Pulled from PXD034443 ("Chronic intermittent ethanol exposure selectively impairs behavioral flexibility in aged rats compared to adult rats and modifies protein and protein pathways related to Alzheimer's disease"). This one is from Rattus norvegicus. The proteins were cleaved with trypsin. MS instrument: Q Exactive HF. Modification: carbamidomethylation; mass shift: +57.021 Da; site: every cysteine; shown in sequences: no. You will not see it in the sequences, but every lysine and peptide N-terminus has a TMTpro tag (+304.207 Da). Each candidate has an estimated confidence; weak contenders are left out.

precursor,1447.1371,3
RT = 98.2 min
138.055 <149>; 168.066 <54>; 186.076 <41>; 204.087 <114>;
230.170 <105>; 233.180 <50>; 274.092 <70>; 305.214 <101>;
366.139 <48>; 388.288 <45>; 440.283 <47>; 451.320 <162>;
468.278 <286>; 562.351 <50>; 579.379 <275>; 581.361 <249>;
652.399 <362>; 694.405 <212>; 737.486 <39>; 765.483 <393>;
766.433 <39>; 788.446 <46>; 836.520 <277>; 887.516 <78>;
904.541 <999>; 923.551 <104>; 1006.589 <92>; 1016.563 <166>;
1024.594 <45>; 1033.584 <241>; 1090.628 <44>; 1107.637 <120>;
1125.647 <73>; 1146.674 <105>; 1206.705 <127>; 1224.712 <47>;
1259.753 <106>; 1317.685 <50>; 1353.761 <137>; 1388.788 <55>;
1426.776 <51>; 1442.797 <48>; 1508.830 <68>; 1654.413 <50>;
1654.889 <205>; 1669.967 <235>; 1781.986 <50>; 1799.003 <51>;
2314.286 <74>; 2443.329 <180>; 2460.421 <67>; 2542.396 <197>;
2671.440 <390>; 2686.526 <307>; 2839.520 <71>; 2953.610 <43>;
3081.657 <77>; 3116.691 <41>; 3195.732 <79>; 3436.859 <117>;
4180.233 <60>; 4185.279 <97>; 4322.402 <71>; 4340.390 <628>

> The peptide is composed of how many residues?
Residue count: 31.

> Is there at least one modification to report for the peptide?
No, nothing to report.

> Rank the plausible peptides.
YIAIASTTVETAEPEKEVEPALELLEPIDQK (secure, 99%)

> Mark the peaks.
451.32 y1, 579.38 y2, 694.41 y3, 904.54 y5, 1033.58 y6, 1146.67 y7, 1259.75 y8, 1388.79 y9, 1669.97 y12, 1799.00 y13, 468.28 b1, 581.36 b2, 652.40 b3, 765.48 b4, 836.52 b5, 923.55 b6, 1024.59 b7, 1125.65 b8, 1224.71 b9, 1353.76 b10, 1654.89 b13, 562.35 y2-NH3, 887.52 y5-NH3, 1016.56 y6-NH3, 1781.99 y13-NH3, 1006.59 b7-H2O, 1107.64 b8-H2O, 1206.71 b9-H2O, 440.28 a1, 737.49 a4, 788.45 int. EPEK, 305.21 cleaved tag

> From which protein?
Rab GDP dissociation inhibitor alpha (Gdi1, P50398), residues 349 to 379.

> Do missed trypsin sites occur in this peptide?
The sequence shows 1: after K16.

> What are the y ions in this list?
y1, y2, y3, y5, y6, y7, y8, y9, y12 and y13.